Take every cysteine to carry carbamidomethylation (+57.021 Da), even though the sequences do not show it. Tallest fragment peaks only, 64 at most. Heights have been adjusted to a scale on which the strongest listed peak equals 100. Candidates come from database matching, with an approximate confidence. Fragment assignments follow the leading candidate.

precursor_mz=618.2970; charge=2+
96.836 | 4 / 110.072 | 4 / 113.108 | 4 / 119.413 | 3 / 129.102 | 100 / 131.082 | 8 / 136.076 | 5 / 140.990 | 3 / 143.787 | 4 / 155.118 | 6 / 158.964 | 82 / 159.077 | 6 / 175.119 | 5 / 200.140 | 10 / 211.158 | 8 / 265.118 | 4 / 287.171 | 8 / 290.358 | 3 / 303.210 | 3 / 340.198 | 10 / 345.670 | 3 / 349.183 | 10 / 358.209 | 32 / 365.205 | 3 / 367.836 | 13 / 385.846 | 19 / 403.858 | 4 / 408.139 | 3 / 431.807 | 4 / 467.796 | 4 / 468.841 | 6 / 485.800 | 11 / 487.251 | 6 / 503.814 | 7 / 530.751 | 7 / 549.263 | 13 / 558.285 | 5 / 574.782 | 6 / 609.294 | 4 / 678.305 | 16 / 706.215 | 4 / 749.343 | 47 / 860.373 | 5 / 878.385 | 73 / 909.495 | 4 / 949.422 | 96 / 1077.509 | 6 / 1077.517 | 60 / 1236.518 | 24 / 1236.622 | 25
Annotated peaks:
y1 +R 175.119
y3 +SS 349.183
y5 +AE 549.263
y6 +E 678.305
y7 +A 749.343
y8 +E 878.385
y9 +A 949.422
y10 +K 1077.517
y11++ +A 574.782
b2 +SA 159.077
b3 +K 287.171
b4 +A 358.209
b5 +E 487.251
b6 +A 558.285
y8-H2O 860.373
y10-NH3++ 530.751
b4-H2O 340.198
a2 131.082
p-H2O++ 609.294
internal AK 200.140
Putative peptide: SAKAEAEAESSR - secure
Modifications: none | Theoretical neutral mass: 1234.5790 Da | Mass error: +0.4 ppm | Explained intensity: 53% | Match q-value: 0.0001 | Protein match: Uncharacterized protein (NCAV_0134, A0A2K5ANW8) | Protein positions: 72-83 | Organism: Candidatus Nitrosocaldus | Neutral mass: 1234.579 Da

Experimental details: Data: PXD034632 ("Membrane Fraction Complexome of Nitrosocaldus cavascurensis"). Sample source (organism): Candidatus Nitrosocaldus cavascurensis. Proteolysis was carried out with trypsin. The peptides were measured on Q Exactive HF. Fragment peaks have been charge-reduced to 1+ wherever their charge could be determined.